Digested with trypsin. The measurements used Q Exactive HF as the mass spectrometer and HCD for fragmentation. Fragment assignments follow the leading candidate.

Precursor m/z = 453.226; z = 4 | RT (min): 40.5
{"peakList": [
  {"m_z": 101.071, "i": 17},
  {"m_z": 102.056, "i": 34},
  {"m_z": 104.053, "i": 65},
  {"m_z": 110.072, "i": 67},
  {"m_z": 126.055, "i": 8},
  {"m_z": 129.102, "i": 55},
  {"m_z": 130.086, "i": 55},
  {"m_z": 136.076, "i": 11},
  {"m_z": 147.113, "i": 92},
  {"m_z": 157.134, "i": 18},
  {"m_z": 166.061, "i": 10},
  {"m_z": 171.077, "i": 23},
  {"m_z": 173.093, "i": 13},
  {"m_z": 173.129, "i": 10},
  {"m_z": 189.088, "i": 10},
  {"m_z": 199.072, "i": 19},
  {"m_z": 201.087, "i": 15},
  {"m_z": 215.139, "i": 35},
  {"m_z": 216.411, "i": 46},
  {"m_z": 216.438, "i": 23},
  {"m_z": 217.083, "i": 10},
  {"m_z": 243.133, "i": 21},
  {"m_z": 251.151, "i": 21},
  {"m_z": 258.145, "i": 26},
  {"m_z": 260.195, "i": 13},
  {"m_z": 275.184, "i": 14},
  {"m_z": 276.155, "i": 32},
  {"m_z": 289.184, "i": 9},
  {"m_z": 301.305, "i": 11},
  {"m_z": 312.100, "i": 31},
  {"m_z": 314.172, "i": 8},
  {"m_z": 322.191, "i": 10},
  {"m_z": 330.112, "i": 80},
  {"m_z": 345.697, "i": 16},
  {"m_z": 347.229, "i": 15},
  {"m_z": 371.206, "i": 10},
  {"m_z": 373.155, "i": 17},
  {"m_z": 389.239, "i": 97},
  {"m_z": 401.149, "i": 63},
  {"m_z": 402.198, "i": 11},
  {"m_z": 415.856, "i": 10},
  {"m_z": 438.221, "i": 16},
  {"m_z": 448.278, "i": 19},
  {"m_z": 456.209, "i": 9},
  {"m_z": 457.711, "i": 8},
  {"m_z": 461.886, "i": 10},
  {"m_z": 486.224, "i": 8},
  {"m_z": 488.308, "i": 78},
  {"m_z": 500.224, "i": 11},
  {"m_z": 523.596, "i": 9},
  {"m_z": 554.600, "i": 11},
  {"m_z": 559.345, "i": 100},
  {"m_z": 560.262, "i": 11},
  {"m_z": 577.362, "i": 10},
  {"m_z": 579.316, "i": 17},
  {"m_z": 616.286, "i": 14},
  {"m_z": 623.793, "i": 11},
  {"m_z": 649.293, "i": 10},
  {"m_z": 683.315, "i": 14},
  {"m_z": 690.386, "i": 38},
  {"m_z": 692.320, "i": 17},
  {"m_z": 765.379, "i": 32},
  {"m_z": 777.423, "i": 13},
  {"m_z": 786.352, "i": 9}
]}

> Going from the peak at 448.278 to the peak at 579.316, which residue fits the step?
Spacing 131.038 -> methionine (M), residue mass 131.040.

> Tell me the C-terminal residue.
It is lysine (K).

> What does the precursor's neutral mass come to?
1808.875 Da, obtained as 4 × (m/z − 1.00728).

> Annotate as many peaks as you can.
  147.113 y1 +K
  260.195 y2 +L
  347.229 y3 +S
  448.278 y4 +T
  579.316 y5 +M
  765.379 y7 +GE
  623.793 y11++
  692.320 y12++ +H
  461.886 y12+++
  243.133 b2 +LE
  314.172 b3 +A
  616.286 b11++
  129.102 y1-H2O
  130.086 y1-NH3
  438.221 y8-H2O++
  683.315 y12-H2O++
  215.139 a2
  101.071 imm Q
  102.056 imm E
  104.053 imm M
  110.072 imm H

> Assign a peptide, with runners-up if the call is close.
1) LEAIHTDHQGEMTSLK: 0.99

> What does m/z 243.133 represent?
m/z 243.133: b2, the first 2 residues (LE), charge 1+.

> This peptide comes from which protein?
CAP-Gly domain-containing linker protein 1 (Clip1, Q922J3), residues 512 to 527.

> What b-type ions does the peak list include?
b2, b3 and b11.